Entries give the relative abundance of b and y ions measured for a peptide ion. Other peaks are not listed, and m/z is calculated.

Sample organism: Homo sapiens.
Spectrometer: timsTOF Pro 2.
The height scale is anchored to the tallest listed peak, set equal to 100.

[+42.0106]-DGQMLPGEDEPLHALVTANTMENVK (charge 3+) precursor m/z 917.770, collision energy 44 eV
360.224: 34 (y3)
474.165: 18 (b4)
489.267: 49 (y4)
620.307: 23 (y5)
714.369: 12 (y13^2)
721.355: 21 (y6)
741.324: 15 (b7)
819.438: 40 (y15^2)
835.398: 17 (y7)
906.435: 41 (y8)
941.472: 48 (y17^2)
1007.483: 22 (y9)
1034.504: 31 (y19^2)
1083.031: 100 (y20^2)
1139.573: 24 (y21^2)
1205.093: 48 (y22^2)
1219.635: 9 (y11)
1290.672: 14 (y12)
1297.633: 25 (y24^2)

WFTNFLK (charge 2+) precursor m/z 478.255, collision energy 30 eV
260.197: 99 (y2)
407.265: 86 (y3)
521.308: 75 (y4)
622.356: 34 (y5)
769.424: 100 (y6)

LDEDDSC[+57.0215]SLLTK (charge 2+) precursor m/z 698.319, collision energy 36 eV
361.245: 80 (y3)
473.188: 60 (b4)
474.329: 78 (y4)
561.361: 60 (y5)
721.391: 100 (y6)
808.423: 65 (y7)
923.450: 27 (y8)
1035.394: 42 (b9)
1038.477: 88 (y9)
1167.520: 42 (y10)
1282.547: 60 (y11)

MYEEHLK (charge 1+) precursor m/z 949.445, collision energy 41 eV
397.256: 100 (y3)
526.298: 63 (y4)
553.196: 52 (b4)
655.341: 48 (y5)
690.255: 48 (b5)
803.339: 46 (b6)